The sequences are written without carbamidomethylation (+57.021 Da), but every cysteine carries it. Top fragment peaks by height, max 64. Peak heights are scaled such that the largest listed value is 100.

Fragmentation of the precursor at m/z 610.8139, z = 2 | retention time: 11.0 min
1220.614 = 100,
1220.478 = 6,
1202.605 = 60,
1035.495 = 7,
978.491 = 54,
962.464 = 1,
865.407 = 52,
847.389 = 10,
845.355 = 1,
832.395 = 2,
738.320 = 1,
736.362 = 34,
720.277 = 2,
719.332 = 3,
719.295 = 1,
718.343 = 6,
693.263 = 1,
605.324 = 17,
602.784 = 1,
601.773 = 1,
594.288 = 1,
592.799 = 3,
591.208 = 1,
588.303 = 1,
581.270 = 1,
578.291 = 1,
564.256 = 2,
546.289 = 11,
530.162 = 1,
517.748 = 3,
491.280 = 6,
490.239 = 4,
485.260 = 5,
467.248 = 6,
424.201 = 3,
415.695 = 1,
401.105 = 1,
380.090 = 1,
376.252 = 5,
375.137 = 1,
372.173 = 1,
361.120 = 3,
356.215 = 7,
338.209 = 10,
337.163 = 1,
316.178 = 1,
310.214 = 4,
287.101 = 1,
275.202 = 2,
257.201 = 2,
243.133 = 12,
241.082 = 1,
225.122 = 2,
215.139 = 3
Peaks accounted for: 376.25 [y3], 491.28 [y4], 605.32 [y5], 736.36 [y6], 865.41 [y7], 978.49 [y8], 546.29 [y9++], 243.13 [b2], 356.22 [b3], 485.26 [b4], 845.36 [b7], 588.30 [y5-NH3], 718.34 [y6-H2O], 719.33 [y6-NH3], 847.39 [y7-H2O], 424.20 [y7-H2O++], 225.12 [b2-H2O], 338.21 [b3-H2O], 467.25 [b4-H2O], 215.14 [a2], 1220.61 [precursor]
Ranked matches:
* ELIEMNDTKK | 0.99
PTMs: none
Formula: C51H89N13O19S
Mass error: +1.2 ppm
Intensity explained: 74%
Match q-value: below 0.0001
Protein match: Tetratricopeptide repeat protein (Amuc_1443, B2UKZ2)
Order not fixed by the main ion series: T8-K10

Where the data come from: In terms of species, the sample is from Akkermansia muciniphila ATCC BAA-835. The study asks how glycans shape growth and protein expression of Akkermansia muciniphila, Bifidobacterium breve and Bifidobacterium longum in monoculture and pairwise co-culture. Cultures were grown anaerobically for 24 h in BHI base medium alone or with glucose + N-acetylglucosamine, mucin or arabinoxylan, with three biological replicates each, and analysed by label-free proteomics. The sample: strain: ATCC BAA-835; treatment: monoculture; medium: BHI base medium; material: cell pellet; time: 24 h. Proteins were cut into peptides with trypsin. MS/MS acquired on timsTOF Pro.